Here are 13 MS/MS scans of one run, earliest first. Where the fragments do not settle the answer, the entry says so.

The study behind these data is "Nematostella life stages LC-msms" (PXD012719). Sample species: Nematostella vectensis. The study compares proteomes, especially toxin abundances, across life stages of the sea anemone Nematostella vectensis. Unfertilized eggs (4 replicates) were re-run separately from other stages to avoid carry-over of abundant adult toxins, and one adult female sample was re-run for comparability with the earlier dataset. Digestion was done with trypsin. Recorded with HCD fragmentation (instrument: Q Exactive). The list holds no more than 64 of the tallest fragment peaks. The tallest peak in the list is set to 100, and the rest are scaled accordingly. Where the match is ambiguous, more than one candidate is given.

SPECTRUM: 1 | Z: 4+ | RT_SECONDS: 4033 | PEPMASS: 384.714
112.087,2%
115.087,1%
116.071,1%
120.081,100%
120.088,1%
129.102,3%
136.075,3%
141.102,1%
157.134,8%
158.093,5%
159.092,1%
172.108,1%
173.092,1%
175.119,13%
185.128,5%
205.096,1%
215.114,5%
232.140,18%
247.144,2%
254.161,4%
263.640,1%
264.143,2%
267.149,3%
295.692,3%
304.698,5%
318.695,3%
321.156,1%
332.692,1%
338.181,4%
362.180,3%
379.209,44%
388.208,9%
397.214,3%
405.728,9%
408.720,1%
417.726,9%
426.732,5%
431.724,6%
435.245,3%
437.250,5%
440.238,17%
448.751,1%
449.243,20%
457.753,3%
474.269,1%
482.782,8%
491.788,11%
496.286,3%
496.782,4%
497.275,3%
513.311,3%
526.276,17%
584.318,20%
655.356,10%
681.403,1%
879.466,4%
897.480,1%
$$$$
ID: RPEIK(+57.02)ESIFFGR
Reliability: moderate
Lower-ranked matches: none found
Peak labels:
* 112.09 = imm(R-NH3)
* 120.08 = imm(F)
* 158.09 = y(1)-NH3
* 175.12 = y(1)
* 205.10 = FG internal
* 215.11 = y(2)-NH3
* 232.14 = y(2)
* 254.16 = b(2)
* 263.64 = y(4)++
* 332.69 = b(5)-NH3++
* 362.18 = y(3)-NH3
* 379.21 = y(3)
* 397.21 = b(6)-NH3++
* 405.73 = b(6)++
* 440.24 = b(7)-H2O++
* 449.24 = b(7)++
* 496.29 = b(4)
* 496.78 = b(8)-H2O++
* 497.28 = b(8)-NH3++
* 526.28 = y(4)
* 681.40 = b(5)
* 879.47 = b(7)-H2O
* 897.48 = b(7)

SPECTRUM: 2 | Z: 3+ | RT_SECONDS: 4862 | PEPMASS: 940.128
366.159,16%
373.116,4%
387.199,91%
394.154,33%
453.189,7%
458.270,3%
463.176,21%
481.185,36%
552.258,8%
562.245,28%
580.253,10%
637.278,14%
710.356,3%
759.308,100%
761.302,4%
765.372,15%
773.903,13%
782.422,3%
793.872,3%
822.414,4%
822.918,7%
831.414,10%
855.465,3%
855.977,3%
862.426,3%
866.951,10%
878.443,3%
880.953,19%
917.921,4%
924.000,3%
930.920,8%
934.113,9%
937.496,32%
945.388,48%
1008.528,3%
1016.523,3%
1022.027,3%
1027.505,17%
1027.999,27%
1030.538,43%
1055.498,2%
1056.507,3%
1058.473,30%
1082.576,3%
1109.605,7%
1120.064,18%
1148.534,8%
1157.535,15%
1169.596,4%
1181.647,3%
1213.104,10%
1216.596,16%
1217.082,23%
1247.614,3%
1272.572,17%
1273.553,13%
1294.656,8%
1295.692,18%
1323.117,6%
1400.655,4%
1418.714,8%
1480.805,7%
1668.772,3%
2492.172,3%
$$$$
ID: C(+39.99)LHSVGKPLKEGEKDVLWPC(+57.02)DPDR
Reliability: moderate
Lower-ranked matches: none found
Peak labels:
* 366.16 = a(3)
* 373.12 = PC(+57.02)D internal
* 387.20 = y(3)
* 394.15 = b(3)
* 453.19 = a(4)
* 463.18 = b(4)-H2O
* 481.19 = b(4)
* 552.26 = a(5)
* 562.25 = b(5)-H2O
* 580.25 = b(5)
* 637.28 = b(6)
* 759.31 = y(6)
* 765.37 = b(7)
* 773.90 = b(14)++
* 793.87 = y(13)++
* 822.41 = b(15)-H2O++
* 822.92 = b(15)-NH3++
* 831.41 = b(15)++
* 862.43 = b(8)
* 880.95 = b(16)++
* 934.11 = p-H2O+++
* 937.50 = b(17)++
* 945.39 = y(7)
* 1022.03 = b(18)-NH3++
* 1027.51 = y(17)++
* 1028.00 = y(17)++ 13C
* 1030.54 = b(18)++
* 1058.47 = y(8)
* 1120.06 = y(19)++
* 1157.54 = y(9)
* 1169.60 = y(20)++
* 1213.10 = y(21)++
* 1216.60 = b(21)++
* 1272.57 = y(10)
* 1400.66 = y(11)
* 1418.71 = b(13)

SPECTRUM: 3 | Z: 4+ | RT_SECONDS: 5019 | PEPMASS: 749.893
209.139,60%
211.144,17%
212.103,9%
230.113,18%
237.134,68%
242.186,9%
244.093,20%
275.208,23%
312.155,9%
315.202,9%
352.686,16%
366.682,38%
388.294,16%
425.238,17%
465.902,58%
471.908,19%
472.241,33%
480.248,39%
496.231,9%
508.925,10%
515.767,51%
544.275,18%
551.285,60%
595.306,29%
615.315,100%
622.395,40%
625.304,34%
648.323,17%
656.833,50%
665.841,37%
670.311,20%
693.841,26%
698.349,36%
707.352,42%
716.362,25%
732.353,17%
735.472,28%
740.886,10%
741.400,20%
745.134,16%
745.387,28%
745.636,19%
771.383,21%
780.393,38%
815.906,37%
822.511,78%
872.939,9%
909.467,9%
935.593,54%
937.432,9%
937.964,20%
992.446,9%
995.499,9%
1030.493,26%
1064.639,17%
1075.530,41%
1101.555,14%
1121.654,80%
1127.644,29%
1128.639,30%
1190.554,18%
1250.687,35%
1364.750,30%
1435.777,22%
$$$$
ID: HVMQVHLNAAQTTQANEGELSLSFLKK at M+2
Reliability: very high
Lower-ranked matches: none found
Peak labels:
* 209.14 = a(2)
* 212.10 = QT-H2O internal
* 230.11 = QT internal
* 237.13 = b(2)
* 242.19 = LK internal
* 244.09 = NE internal
* 275.21 = y(2)
* 366.68 = b(6)++
* 388.29 = y(3)
* 480.25 = b(8)++
* 496.23 = b(4)
* 515.77 = b(9)++
* 544.28 = b(15)+++
* 551.29 = b(10)++
* 595.31 = b(5)
* 615.32 = b(11)++
* 622.40 = y(5)
* 625.30 = b(17)+++
* 656.83 = b(12)-H2O++
* 665.84 = b(12)++
* 707.35 = b(13)-H2O++
* 716.36 = b(13)++
* 732.35 = b(6)
* 735.47 = y(6)
* 745.13 = p-NH3++++
* 745.39 = p-NH3++++ 13C
* 745.64 = p-NH3++++ 13C2
* 771.38 = b(14)-H2O++
* 780.39 = b(14)++
* 815.91 = b(15)++
* 822.51 = y(7)
* 872.94 = b(16)++
* 935.59 = y(8)
* 1030.49 = b(19)++
* 1064.64 = y(9)
* 1101.56 = b(10)
* 1121.65 = y(10)
* 1250.69 = y(11)
* 1364.75 = y(12)
* 1435.78 = y(13)

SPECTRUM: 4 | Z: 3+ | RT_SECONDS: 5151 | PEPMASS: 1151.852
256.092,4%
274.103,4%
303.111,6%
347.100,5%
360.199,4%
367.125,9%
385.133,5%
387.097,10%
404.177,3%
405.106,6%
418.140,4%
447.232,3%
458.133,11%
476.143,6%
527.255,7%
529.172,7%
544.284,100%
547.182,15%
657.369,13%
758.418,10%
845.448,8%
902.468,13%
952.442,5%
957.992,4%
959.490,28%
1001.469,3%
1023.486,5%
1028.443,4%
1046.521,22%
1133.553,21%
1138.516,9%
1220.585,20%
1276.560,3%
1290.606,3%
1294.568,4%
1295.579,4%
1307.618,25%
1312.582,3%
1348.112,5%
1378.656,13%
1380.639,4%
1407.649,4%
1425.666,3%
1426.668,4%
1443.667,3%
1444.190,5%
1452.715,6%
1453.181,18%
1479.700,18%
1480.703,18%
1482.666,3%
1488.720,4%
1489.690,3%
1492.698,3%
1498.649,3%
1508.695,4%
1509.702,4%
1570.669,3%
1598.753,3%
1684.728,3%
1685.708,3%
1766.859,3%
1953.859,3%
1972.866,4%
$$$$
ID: EDC(+57.02)AAPLGMTDHSIADSSITASSSSGGSTLPSQGR at M+3
Reliability: very high
Lower-ranked matches: none found
Peak labels:
* 256.09 = ADS-H2O internal
* 274.10 = ADS internal
* 303.11 = C(+57.02)AA internal
* 347.10 = DC(+57.02)A internal
* 360.20 = y(3)
* 387.10 = b(3)-H2O
* 405.11 = b(3)
* 418.14 = DC(+57.02)AA internal
* 447.23 = y(4)
* 458.13 = b(4)-H2O
* 476.14 = b(4)
* 527.26 = y(5)-NH3
* 529.17 = b(5)-H2O
* 544.28 = y(5)
* 547.18 = b(5)
* 657.37 = y(6)
* 758.42 = y(7)
* 845.45 = y(8)
* 902.47 = y(9)
* 959.49 = y(10)
* 1046.52 = y(11)
* 1133.55 = y(12)
* 1220.59 = y(13)
* 1307.62 = y(14)
* 1378.66 = y(15)
* 1479.70 = y(16)
* 1480.70 = y(16) 13C
* 1766.86 = y(19)

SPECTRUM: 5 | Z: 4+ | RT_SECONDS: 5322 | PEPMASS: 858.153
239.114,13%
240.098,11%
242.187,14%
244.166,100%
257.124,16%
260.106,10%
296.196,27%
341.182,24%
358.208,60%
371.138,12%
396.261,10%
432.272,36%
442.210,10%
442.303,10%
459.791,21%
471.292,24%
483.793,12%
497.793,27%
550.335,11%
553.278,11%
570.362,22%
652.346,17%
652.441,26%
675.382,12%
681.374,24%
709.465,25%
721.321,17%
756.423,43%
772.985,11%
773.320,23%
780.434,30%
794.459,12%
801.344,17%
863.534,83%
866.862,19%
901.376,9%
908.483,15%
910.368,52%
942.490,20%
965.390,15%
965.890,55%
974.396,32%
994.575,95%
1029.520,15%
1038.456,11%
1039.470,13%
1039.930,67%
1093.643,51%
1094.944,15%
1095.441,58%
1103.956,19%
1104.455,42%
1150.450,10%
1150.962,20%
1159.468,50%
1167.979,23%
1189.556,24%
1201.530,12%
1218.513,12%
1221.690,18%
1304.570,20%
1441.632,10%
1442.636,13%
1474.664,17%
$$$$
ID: VTIKPIGPGMVQQMQSMC(+57.02)HDC(+57.02)SGEGEVINPK at M+2
Reliability: very high
Lower-ranked matches: none found
Peak labels:
* 242.19 = IK internal
* 244.17 = y(2)
* 257.12 = QQ internal
* 260.11 = QM internal
* 296.20 = b(3)-H2O
* 341.18 = y(3)-NH3
* 358.21 = y(3)
* 396.26 = KPIG internal
* 432.27 = b(9)++
* 442.30 = b(4)
* 471.29 = y(4)
* 497.79 = b(10)++
* 553.28 = PIGPGM internal
* 570.36 = y(5)
* 652.44 = b(6)
* 675.38 = b(13)++
* 709.47 = b(7)
* 721.32 = y(13)++
* 756.42 = y(7)
* 801.34 = y(14)++
* 863.53 = b(9)
* 866.86 = y(15)++
* 901.38 = y(16)-H2O++
* 910.37 = y(16)++
* 942.49 = y(9)
* 965.39 = y(17)-H2O++
* 965.89 = y(17)-NH3++
* 974.40 = y(17)++
* 994.58 = b(10)
* 1029.52 = y(10)
* 1039.93 = y(18)++
* 1093.64 = b(11)
* 1094.94 = y(19)-H2O++
* 1095.44 = y(19)-NH3++
* 1103.96 = y(19)++
* 1104.46 = y(19)++ 13C
* 1159.47 = y(20)-NH3++
* 1167.98 = y(20)++
* 1189.56 = y(11)
* 1221.69 = b(12)
* 1304.57 = y(12)
* 1441.63 = y(13)
* 1442.64 = y(13) 13C

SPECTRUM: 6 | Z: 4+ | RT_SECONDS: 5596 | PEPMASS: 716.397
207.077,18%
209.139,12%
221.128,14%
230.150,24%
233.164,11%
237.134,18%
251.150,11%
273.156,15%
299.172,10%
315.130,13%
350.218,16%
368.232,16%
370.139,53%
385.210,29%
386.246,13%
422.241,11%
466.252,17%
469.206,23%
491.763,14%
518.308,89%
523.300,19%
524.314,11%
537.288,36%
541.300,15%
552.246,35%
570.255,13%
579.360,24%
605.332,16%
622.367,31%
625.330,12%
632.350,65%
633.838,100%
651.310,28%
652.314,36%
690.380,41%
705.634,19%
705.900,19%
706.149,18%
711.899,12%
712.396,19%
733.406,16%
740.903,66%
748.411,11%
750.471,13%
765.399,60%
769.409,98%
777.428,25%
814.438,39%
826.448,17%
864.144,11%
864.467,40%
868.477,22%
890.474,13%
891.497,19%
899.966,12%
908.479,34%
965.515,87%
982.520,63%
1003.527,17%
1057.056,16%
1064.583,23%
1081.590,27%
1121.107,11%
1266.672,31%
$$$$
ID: (+43.01)-TKLHVKPSISTFTLGQVNVHNPFVR
Reliability: low
Lower-ranked matches: TK(+43.01)LHVKPSISTFTLGQVNVHNPFVR [very low]
Too few site-determining ions to place the modification firmly.
Peak labels for the leading candidate:
* 209.14 = HV-CO internal
* 237.13 = HV internal
* 251.15 = LH internal
* 273.16 = b(2)
* 299.17 = LGQ internal
* 350.22 = LHV internal
* 368.23 = b(3)-H2O
* 385.21 = y(6)++
* 491.76 = y(8)++
* 518.31 = y(4)
* 523.30 = b(4)
* 524.31 = b(9)++
* 541.30 = y(9)++
* 605.33 = y(10)++
* 622.37 = b(5)
* 625.33 = y(11)-NH3++
* 632.35 = y(5)
* 633.84 = y(11)++
* 690.38 = y(12)++
* 711.90 = p-H2O++++
* 733.41 = b(13)-H2O++
* 740.90 = y(13)++
* 769.41 = y(6)
* 814.44 = y(14)++
* 826.45 = y(22)+++
* 864.14 = y(23)+++
* 868.48 = y(7)
* 891.50 = b(16)++
* 899.97 = y(16)-NH3++
* 908.48 = y(16)++
* 982.52 = y(8)
* 1057.06 = y(19)++
* 1081.59 = y(9)
* 1121.11 = y(20)++
* 1266.67 = y(11)

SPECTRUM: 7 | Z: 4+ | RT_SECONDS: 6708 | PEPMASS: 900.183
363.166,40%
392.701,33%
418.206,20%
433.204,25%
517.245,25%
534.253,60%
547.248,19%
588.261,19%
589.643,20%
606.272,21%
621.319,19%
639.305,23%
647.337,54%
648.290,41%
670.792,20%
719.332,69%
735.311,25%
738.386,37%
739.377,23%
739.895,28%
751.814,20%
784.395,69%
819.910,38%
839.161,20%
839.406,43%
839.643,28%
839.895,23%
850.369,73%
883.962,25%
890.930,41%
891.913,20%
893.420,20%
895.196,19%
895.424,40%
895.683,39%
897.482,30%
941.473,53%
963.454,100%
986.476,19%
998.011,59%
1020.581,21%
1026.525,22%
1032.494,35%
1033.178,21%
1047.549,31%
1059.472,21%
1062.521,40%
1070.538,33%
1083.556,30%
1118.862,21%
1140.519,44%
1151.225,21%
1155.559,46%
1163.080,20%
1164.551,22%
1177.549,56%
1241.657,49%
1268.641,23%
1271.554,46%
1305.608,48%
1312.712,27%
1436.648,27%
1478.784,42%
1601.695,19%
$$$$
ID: LESATHVTDEGMC(+57.02)AVIDKC(+57.02)PLLEELHITGNDK at M+2
Reliability: very high
Lower-ranked matches: none found
Peak labels:
* 392.70 = y(7)++
* 433.20 = y(4)
* 517.25 = IDKC(+57.02) internal
* 534.25 = y(5)
* 589.64 = y(15)+++
* 639.31 = b(6)
* 647.34 = y(6)
* 738.39 = b(7)
* 739.90 = y(13)++
* 751.81 = b(14)++
* 784.40 = y(7)
* 819.91 = y(14)++
* 883.96 = y(15)++
* 895.42 = p-NH3++++
* 897.48 = y(8)
* 941.47 = y(16)++
* 986.48 = y(26)+++
* 998.01 = y(17)++
* 1026.53 = y(9)
* 1047.55 = y(18)++
* 1059.47 = b(19)++
* 1140.52 = b(11)
* 1155.56 = y(10)
* 1163.08 = y(20)++
* 1164.55 = b(21)++
* 1268.64 = y(11)
* 1271.55 = b(12)
* 1478.78 = y(13)
* 1601.70 = b(15)

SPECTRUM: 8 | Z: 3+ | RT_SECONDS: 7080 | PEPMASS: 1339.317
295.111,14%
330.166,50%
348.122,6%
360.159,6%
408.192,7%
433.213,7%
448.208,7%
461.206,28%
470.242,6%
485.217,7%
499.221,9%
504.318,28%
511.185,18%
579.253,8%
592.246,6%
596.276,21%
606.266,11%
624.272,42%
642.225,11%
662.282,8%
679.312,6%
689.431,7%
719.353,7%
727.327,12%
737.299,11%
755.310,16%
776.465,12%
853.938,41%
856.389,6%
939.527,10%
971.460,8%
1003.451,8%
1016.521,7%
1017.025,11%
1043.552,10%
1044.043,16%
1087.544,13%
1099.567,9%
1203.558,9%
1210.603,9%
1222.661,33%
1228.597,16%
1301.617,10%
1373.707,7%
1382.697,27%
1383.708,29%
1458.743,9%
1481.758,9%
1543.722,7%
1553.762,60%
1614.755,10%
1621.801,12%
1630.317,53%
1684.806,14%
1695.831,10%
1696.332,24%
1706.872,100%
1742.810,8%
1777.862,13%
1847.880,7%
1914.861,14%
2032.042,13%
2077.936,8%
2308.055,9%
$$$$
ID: TDIMYMPC(+57.02)SGLTGANLKEPLDPQVC(+57.02)PWYSGKPFLK at M+2
Reliability: moderate
Lower-ranked matches: TDIMYMPC(+57.02)SGLTGAN(+0.98)LKEPLDPQVC(+57.02)PWYSGKPFLK at M+1 [very low]
Either deamidation, or the instrument picked a heavier isotope.
Peak labels for the leading candidate:
* 295.11 = MY internal
* 330.17 = b(3)
* 360.16 = DIM internal
* 408.19 = IMY internal
* 433.21 = a(4)
* 461.21 = b(4)
* 485.22 = PQVC(+57.02) internal
* 504.32 = y(4)
* 596.28 = a(5)
* 624.27 = b(5)
* 689.43 = y(6)
* 719.35 = PWYSGK internal
* 737.30 = b(6)-H2O
* 755.31 = b(6)
* 776.47 = y(7)
* 853.94 = y(14)++
* 939.53 = y(8)
* 1016.52 = y(17)++
* 1017.03 = y(17)++ 13C
* 1222.66 = y(10)
* 1382.70 = y(11)
* 1383.71 = y(11) 13C
* 1481.76 = y(12)
* 1621.80 = y(29)-NH3++
* 1630.32 = y(29)++
* 1695.83 = y(30)++
* 1696.33 = y(30)++ 13C
* 1706.87 = y(14)
* 2032.04 = y(17)
* 2308.06 = b(21)

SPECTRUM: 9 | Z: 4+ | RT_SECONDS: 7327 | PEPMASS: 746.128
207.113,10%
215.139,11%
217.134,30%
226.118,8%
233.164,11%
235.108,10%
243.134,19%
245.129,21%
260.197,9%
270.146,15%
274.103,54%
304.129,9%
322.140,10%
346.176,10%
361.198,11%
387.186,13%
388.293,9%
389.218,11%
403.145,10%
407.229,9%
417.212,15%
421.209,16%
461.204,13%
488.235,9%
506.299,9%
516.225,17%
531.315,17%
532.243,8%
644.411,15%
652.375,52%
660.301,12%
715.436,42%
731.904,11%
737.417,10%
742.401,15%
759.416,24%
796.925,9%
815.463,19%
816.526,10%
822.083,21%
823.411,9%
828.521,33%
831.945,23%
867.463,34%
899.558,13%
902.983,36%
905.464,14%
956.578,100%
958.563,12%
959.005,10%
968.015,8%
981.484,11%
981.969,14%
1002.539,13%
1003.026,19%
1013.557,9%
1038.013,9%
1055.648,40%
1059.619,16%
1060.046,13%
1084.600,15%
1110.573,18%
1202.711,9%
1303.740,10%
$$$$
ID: SGEIEPFTDAQAAAEGAHLALYSFDKLK at M+2
Reliability: very high
Lower-ranked matches: none found
Peak labels:
* 260.20 = y(2)
* 274.10 = b(3)
* 346.18 = PFT internal
* 387.19 = b(4)
* 388.29 = y(3)
* 461.20 = PFTD internal
* 488.24 = a(5)
* 516.23 = b(5)
* 532.24 = PFTDA internal
* 660.30 = PFTDAQ internal
* 731.90 = y(13)++
* 737.42 = y(6)
* 822.08 = y(23)+++
* 831.95 = y(15)++
* 867.46 = y(16)++
* 902.98 = y(17)++
* 1002.54 = y(19)++
* 1013.56 = y(8)
* 1060.05 = y(20)++
* 1084.60 = y(9)
* 1110.57 = y(21)++

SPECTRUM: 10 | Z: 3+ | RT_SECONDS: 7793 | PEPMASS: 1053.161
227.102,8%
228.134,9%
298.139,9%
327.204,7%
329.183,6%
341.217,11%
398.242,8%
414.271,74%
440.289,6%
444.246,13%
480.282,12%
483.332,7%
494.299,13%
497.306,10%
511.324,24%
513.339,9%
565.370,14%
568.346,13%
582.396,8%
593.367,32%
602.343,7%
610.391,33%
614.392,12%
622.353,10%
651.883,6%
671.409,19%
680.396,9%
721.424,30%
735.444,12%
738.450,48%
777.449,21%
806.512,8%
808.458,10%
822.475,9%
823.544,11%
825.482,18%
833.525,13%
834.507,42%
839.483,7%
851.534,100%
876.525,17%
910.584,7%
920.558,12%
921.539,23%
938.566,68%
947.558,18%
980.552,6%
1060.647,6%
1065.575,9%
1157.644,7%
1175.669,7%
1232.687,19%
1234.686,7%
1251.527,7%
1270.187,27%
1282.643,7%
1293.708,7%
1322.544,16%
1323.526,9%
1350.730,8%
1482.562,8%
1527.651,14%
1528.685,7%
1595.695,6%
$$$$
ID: SDASSMVYHC(+57.02)LAC(+57.02)LSNQGDLAVYTVPGLK at M+1
Reliability: low
Lower-ranked matches: SDASSMVYHC(+57.02)LAC(+57.02)LSN(+0.98)QGDLAVYTVPGLK [very low]; SDASSMVYHC(+57.02)LAC(+57.02)LSNQ(+0.98)GDLAVYTVPGLK [very low]
Either deamidation, or the instrument picked a heavier isotope.
Peak labels for the leading candidate:
* 414.27 = y(4)
* 513.34 = y(5)
* 614.39 = y(6)
* 777.45 = y(7)
* 876.53 = y(8)
* 947.56 = y(9)
* 1060.65 = y(10)
* 1157.64 = y(11)-H2O
* 1175.67 = y(11)
* 1232.69 = y(12)
* 1251.53 = b(11)
* 1322.54 = b(12)
* 1482.56 = b(13)
* 1595.70 = b(14)

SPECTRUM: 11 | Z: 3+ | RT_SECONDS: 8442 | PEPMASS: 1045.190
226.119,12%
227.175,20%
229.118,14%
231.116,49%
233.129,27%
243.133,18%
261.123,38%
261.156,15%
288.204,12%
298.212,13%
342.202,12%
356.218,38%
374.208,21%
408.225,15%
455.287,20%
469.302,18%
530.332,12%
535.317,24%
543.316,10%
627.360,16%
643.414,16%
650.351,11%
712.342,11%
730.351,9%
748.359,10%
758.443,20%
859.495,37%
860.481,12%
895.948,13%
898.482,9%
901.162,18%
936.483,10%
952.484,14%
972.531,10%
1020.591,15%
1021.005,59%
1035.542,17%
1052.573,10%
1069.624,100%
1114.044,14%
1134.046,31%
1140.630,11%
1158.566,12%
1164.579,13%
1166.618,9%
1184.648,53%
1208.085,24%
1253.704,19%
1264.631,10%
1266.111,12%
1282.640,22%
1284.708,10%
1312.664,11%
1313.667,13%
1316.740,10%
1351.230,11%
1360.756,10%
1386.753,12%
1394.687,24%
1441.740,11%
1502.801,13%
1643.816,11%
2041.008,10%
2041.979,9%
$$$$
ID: MVIPYISTWPQAMQLMMRPENAPDALK at M+2
Reliability: high
Lower-ranked matches: none found
Peak labels:
* 231.12 = b(2)
* 543.32 = y(5)
* 936.48 = y(9)-H2O
* 1021.01 = y(18)++
* 1114.04 = y(19)++
* 1164.58 = y(20)++
* 1208.09 = y(21)++
* 1264.63 = y(22)++
* 1394.69 = y(24)++
* 2041.01 = y(18)

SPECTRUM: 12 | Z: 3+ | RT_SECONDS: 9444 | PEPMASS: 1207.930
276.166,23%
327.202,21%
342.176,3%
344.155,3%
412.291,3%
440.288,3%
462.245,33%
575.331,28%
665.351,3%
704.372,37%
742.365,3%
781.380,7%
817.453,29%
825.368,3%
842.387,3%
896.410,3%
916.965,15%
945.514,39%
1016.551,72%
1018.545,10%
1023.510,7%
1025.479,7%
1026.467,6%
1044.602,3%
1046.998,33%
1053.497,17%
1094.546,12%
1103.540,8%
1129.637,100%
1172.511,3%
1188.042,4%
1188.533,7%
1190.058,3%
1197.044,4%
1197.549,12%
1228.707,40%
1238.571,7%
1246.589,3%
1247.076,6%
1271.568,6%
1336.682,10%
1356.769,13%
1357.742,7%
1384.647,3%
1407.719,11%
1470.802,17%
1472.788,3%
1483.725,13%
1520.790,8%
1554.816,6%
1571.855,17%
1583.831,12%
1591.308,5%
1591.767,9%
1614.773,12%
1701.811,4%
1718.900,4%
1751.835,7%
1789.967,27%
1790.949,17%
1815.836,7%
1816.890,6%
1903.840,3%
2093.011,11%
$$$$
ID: LVNLGC(+57.02)AMGHPSFVMSNSFTNQVLAQIELWTR at M+1
Reliability: moderate
Lower-ranked matches: LVNLGC(+57.02)AMGHPSFVMSN(+0.98)SFTNQVLAQIELWTR [very low]
Either deamidation, or the instrument picked a heavier isotope.
Peak labels for the leading candidate:
* 276.17 = y(2)
* 327.20 = b(3)
* 342.18 = NQV internal
* 344.16 = TNQ internal
* 412.29 = a(4)
* 440.29 = b(4)
* 462.25 = y(3)
* 575.33 = y(4)
* 704.37 = y(5)
* 742.37 = b(14)++
* 817.45 = y(6)
* 842.39 = b(8)-NH3
* 945.51 = y(7)
* 1016.55 = y(8)
* 1025.48 = b(19)++
* 1053.50 = b(10)
* 1129.64 = y(9)
* 1188.04 = b(22)-H2O++
* 1188.53 = b(22)-NH3++
* 1197.04 = b(22)++
* 1197.55 = b(22)++ 13C
* 1228.71 = y(10)
* 1246.59 = b(23)++
* 1356.77 = y(11)
* 1384.65 = b(13)
* 1470.80 = y(12)
* 1483.73 = b(14)
* 1554.82 = y(13)-NH3
* 1571.86 = y(13)
* 1614.77 = b(15)
* 1701.81 = b(16)
* 1815.84 = b(17)

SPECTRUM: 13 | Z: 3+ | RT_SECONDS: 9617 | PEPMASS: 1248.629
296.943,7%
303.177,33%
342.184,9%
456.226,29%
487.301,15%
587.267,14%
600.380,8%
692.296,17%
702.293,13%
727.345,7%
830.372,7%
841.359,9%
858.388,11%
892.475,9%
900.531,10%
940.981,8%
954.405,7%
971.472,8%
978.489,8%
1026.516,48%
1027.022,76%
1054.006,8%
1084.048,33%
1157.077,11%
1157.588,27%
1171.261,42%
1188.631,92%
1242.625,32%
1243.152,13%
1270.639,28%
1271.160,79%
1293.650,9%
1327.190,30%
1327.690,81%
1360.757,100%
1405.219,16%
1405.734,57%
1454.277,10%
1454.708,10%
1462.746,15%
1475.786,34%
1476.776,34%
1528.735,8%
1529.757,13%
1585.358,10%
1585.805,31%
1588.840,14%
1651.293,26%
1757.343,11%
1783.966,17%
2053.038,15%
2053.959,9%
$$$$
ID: MVPIMNMDGVLGGLFNPGDGHIDPYSLTQALAIGAR at M+3
Reliability: low
Lower-ranked matches: MVPIMN(+0.98)MDGVLGGLFNPGDGHIDPYSLTQALAIGAR at M+2 [very low]; MVPIMNMDGVLGGLFN(+0.98)PGDGHIDPYSLTQALAIGAR at M+2 [very low]
Either deamidation, or the instrument picked a heavier isotope.
Peak labels for the leading candidate:
* 303.18 = y(3)
* 342.18 = PIM internal
* 456.23 = PIMN internal
* 487.30 = y(5)
* 587.27 = PIMNM internal
* 600.38 = y(6)
* 702.29 = PIMNMD internal
* 900.53 = y(9)
* 940.98 = y(18)-NH3++
* 1026.52 = y(20)++
* 1027.02 = y(20)++ 13C
* 1157.08 = y(22)++
* 1157.59 = y(22)++ 13C
* 1270.64 = y(25)++
* 1327.19 = y(26)++
* 1327.69 = y(26)++ 13C
* 1360.76 = y(13)
* 1405.22 = y(28)++
* 1462.75 = y(29)++
* 1475.79 = y(14)
* 1588.84 = y(15)